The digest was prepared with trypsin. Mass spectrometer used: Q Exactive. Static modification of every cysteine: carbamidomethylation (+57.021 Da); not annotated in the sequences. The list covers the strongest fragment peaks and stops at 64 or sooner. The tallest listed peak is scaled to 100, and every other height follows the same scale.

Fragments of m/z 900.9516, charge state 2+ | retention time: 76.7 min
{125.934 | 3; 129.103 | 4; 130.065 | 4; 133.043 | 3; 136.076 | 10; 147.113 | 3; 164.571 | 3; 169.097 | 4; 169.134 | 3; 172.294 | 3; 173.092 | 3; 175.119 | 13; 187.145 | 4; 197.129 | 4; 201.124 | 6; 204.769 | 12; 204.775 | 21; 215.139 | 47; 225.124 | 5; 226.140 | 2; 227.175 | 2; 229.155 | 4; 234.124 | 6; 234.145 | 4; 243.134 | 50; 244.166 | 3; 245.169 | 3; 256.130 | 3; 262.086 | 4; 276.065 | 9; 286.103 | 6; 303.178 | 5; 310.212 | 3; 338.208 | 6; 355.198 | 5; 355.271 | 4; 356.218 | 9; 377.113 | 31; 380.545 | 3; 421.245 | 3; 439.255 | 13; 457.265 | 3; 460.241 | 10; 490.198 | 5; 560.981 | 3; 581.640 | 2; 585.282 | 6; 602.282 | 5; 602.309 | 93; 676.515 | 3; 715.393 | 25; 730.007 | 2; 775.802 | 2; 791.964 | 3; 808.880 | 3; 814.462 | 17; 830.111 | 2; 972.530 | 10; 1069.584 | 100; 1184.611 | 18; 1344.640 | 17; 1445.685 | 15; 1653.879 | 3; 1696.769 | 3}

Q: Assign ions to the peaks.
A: 175.119 -> y(1), 303.178 -> y(2), 602.309 -> y(5), 715.393 -> y(6), 814.462 -> y(7), 972.530 -> y(9), 1069.584 -> y(10), 1184.611 -> y(11), 1344.640 -> y(12), 1445.685 -> y(13), 243.134 -> b(2), 356.218 -> b(3), 457.265 -> b(4), 585.282 -> y(5)-NH3, 225.124 -> b(2)-H2O, 338.208 -> b(3)-H2O, 439.255 -> b(4)-H2O, 215.139 -> a(2), 169.097 -> int. PA, 227.175 -> int. LI, 256.130 -> int. PAS, 262.086 -> int. TC, 276.065 -> int. CD, 310.212 -> int. VIP, 355.198 -> int. PASV, 377.113 -> int. TCD, 490.198 -> int. ITCD, 133.043 -> immonium C(cam)

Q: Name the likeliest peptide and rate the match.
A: ELITCDPASVIPMAQR
Assignment confidence: confident

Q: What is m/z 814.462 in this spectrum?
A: m/z 814.462 is identified as y(7), representing the last 7 residues (VIPMAQR), charge 1+.